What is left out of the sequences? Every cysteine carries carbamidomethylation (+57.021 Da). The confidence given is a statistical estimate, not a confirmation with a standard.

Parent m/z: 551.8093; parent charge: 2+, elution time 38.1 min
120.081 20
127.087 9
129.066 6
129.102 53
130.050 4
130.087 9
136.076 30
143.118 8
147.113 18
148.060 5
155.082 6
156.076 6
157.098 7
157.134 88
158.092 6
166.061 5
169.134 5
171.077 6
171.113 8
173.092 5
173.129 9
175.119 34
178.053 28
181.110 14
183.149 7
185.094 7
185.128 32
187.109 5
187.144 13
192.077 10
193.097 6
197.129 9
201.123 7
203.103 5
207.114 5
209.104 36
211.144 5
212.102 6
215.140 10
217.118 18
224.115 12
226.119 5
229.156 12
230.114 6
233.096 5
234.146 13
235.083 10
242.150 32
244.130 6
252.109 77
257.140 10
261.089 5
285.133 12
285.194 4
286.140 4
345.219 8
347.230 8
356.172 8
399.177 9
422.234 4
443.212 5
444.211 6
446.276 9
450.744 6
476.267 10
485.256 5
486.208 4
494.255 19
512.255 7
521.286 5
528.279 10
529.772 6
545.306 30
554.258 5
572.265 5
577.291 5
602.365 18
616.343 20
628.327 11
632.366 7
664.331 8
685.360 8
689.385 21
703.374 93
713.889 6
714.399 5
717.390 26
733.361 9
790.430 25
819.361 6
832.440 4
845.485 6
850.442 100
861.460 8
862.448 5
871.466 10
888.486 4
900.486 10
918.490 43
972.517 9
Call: ALGATGGVEISK (very high, 99%)
Molecular formula: C47H83N13O17
Calculated mass: 1101.6030 Da
Mass error: +1.0 ppm
Intensity explained: 30%
Cleavages seen: 10 of 11
Stretches of unproven order: A1-L2
Explained peaks:
a2: 157.134
y1-H2O: 129.102
y10: 918.490
b3: 242.150
b2: 185.128
y8: 790.430
y7: 689.385
y2-NH3: 217.118
y1: 147.113
y2: 234.146
y4: 476.267
b7: 528.279
y10-H2O: 900.486
y1-NH3: 130.087
y3: 347.230
y6: 632.366
internal GAT: 230.114
y10-H2O²⁺: 450.744
internal GAT-H2O: 212.102
y9-H2O²⁺: 422.234
internal GVE: 286.140

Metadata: The sample originates from Sporothrix sp. Enzyme used for proteolysis: trypsin. The measurements used Orbitrap Exploris 480 as the mass spectrometer and HCD for fragmentation.